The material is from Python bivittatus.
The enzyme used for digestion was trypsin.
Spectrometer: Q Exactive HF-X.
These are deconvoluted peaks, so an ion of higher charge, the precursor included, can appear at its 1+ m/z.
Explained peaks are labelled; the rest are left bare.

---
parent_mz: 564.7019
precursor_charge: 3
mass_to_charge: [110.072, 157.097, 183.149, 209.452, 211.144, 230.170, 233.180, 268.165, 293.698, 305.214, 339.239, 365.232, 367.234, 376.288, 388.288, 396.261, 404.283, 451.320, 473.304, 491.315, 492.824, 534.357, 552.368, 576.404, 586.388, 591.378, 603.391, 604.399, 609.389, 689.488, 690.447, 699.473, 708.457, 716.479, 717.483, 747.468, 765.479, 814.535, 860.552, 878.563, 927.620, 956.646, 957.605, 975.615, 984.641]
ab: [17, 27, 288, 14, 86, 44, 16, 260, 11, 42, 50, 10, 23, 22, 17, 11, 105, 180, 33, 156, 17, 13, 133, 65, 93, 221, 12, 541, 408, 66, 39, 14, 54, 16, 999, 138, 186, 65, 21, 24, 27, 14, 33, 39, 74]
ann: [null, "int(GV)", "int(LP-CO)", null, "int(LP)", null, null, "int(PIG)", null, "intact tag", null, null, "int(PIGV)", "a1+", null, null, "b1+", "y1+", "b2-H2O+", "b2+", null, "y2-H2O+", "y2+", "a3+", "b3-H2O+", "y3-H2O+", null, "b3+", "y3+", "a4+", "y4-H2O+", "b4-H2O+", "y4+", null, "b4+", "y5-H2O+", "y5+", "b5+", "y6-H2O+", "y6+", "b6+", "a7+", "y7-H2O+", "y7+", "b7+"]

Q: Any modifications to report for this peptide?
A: Yes, it has a TMTpro tag on the N-terminus and a TMTpro tag on K11.

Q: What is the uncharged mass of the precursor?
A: 1691.084 Da, which is the difference m/z − 1.00728 multiplied by 3.

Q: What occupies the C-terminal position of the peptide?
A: Lysine (K)

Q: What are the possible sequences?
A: [TMTpro]-VSLLPIGVGTK[TMTpro]
Certainty: secure
Other contenders: none

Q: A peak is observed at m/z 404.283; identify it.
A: The signal at m/z 404.283 corresponds to b1+, namely the first residue (V), charge 1+.

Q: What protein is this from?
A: von Willebrand factor (VWF, A0A9F2R5I8), residues 1101 to 1111.